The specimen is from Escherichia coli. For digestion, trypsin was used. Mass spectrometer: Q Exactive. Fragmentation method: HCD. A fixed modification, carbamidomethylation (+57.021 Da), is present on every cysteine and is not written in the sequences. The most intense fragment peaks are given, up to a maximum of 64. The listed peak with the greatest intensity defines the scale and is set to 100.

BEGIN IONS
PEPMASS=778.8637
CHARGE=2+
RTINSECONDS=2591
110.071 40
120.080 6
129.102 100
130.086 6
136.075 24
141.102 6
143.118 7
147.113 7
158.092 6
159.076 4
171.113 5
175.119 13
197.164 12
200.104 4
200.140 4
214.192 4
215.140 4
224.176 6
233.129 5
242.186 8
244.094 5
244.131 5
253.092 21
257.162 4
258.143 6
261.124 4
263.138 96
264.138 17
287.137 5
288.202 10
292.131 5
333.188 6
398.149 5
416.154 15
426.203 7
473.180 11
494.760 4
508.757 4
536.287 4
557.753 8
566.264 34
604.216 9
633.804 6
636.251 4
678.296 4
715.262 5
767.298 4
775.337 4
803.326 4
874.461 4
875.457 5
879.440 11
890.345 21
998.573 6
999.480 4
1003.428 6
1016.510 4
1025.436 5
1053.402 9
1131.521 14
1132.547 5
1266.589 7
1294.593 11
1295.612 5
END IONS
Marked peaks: 263.138 = y2; 426.203 = y3; 678.296 = y5; 242.186 = b2; 879.440 = b8; 1016.510 = b9; 508.757 = b9²⁺; 1131.521 = b10; 566.264 = b10²⁺; 1294.593 = b11; 224.176 = b2-H2O; 999.480 = b9-NH3; 557.753 = b10-NH3²⁺; 214.192 = a2; 1266.589 = a11; 159.076 = internal SA; 200.104 = internal AQ; 233.129 = internal YP-CO; 253.092 = internal HD; 261.124 = internal YP; 287.137 = internal SAQ; 416.154 = internal YHD; 473.180 = internal GYHD; 110.071 = Imm-H; 120.080 = Imm-F; 136.075 = Imm-Y
Assignment: KISAQMGYHDYPF
Confidence: 90%
Modified residues: none; Formula: C72H101N17O20S; Theoretical neutral mass: 1555.7129 Da; Mass error: -0.1 ppm; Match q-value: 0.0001; Species: Escherichia coli; Measured neutral mass: 1555.713 Da